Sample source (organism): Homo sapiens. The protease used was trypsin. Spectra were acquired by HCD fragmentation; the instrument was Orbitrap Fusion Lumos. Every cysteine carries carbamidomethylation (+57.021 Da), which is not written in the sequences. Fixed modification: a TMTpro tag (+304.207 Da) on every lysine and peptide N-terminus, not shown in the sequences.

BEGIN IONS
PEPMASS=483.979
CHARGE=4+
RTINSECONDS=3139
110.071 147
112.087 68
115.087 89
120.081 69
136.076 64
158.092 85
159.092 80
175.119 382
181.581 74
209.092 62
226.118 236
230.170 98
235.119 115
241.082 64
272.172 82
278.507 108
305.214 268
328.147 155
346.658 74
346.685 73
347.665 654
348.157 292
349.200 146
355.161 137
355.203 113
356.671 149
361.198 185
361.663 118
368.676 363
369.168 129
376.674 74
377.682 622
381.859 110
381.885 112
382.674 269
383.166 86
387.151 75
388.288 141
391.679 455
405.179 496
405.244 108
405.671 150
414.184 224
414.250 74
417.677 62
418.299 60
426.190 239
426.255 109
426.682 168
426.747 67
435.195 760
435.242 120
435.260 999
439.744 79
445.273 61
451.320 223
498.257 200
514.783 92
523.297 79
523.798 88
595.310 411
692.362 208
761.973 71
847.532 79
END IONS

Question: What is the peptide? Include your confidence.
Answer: FRRS[Phospho]ET[Phospho]PPHWR
Confidence: high, 99%

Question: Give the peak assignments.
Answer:
110.07,immonium H
112.09,immonium R-NH3
120.08,immonium F
158.09,y1-NH3
159.09,immonium W
175.12,y1
305.21,whole tag
346.69,y5(2+)
361.20,y2
498.26,y3
595.31,y4
692.36,y5